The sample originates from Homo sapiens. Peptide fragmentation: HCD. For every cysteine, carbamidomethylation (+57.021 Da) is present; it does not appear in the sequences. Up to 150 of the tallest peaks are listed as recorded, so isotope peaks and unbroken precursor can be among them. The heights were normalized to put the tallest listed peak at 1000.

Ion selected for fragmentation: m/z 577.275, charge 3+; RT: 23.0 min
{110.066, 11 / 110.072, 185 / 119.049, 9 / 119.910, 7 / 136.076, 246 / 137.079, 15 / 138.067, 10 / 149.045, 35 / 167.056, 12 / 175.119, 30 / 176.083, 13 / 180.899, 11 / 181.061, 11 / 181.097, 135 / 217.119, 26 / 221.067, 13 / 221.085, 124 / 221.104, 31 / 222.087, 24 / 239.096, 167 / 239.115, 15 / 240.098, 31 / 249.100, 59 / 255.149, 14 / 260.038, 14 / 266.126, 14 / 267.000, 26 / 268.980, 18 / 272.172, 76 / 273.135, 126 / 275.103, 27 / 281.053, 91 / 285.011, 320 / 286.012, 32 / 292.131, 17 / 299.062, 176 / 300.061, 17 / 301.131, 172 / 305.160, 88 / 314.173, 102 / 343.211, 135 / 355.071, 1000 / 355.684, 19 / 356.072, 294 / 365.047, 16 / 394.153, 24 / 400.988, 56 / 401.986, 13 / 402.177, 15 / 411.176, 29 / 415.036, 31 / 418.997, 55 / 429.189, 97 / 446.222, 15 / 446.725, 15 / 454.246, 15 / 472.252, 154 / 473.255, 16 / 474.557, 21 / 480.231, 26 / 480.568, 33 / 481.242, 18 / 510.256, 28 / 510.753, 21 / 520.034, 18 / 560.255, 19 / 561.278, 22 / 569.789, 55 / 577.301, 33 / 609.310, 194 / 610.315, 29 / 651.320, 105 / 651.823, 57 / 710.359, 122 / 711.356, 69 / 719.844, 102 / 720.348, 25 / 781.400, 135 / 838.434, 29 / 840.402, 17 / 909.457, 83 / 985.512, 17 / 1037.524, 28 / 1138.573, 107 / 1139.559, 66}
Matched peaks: 136.076 = Imm-Y, 609.310 = y5, 110.072 = Imm-H, 301.131 = internal-HY, 472.252 = y4, 781.400 = y7, 343.211 = y3, 273.135 = internal-HY-CO, 710.359 = y6, 1138.573 = y10, 651.320 = y11²⁺, 719.844 = y12²⁺, 429.189 = b3, 305.160 = y5²⁺, 909.457 = y8, 272.172 = y2, 711.356 = y6 M+1, 651.823 = y11²⁺ M+1, 569.789 = y10²⁺, 480.568 = y12³⁺ M+1, 221.104 = internal-TH-H2O, 175.119 = y1, 411.176 = b6²⁺, 610.315 = y5 M+1, 1037.524 = y9, 510.256 = y9-H2O²⁺, 275.103 = b2-NH3, 480.231 = y12³⁺, 720.348 = y12²⁺ M+1, 561.278 = y10-NH3²⁺, 510.753 = y9-H2O²⁺ M+1, 355.684 = y6²⁺, 292.131 = b2, 473.255 = y4 M+1, 402.177 = b6-H2O²⁺, 446.725 = y8-NH3²⁺, 239.115 = internal-TH, 446.222 = y8-H2O²⁺, 454.246 = y4-H2O, 137.079 = Imm-Y M+1, 266.126 = internal-QH, 255.149 = y2-NH3
Sequence: YQHYTQQATHEAPR
Certainty: confident
Monoisotopic mass: 1728.7968 Da
Matched intensity: 47%
Bonds covered: 12 of 13
Source protein: Transmembrane protein 184A (TMEM184A, Q6ZMB5)
Species: Homo sapiens
Observed mass: 1728.803 Da
Order not fixed by the main ion series: Y1-Q2